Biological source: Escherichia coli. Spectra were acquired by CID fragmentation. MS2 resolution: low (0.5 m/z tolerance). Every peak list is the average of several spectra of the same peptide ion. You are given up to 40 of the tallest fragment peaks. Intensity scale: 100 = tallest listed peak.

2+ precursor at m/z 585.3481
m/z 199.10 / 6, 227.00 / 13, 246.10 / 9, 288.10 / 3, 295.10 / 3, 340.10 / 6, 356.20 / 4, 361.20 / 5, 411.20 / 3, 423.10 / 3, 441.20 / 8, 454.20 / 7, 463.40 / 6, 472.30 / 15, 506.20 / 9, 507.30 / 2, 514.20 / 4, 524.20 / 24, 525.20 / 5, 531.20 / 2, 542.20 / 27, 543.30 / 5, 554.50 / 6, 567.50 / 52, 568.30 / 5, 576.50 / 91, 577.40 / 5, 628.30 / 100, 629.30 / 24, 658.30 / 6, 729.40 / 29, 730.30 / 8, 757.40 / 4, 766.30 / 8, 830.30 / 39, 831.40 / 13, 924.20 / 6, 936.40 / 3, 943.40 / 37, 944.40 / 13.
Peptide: LLLTTPGIDAR, probability 0.99
Modifications: none | Elemental formula: C52H92N14O16 | Explained intensity: 78% | Protein's organism: Escherichia coli | Order not fixed by the main ion series: G7-I8, A10-R11
Assigned peaks:
246.10	y2+
361.20	y3+
531.20	y5+
628.30	y6+
729.40	y7+
830.30	y8+
943.40	y9+
472.30	y9++
227.00	b2+
340.10	b3+
441.20	b4+
542.20	b5+
423.10	b4-H2O+
524.20	b5-H2O+
199.10	a2+
576.50	p-H2O++
525.20	b5-H2O+ isotope
543.30	b5+ isotope
629.30	y6+ isotope
730.30	y7+ isotope
831.40	y8+ isotope
944.40	y9+ isotope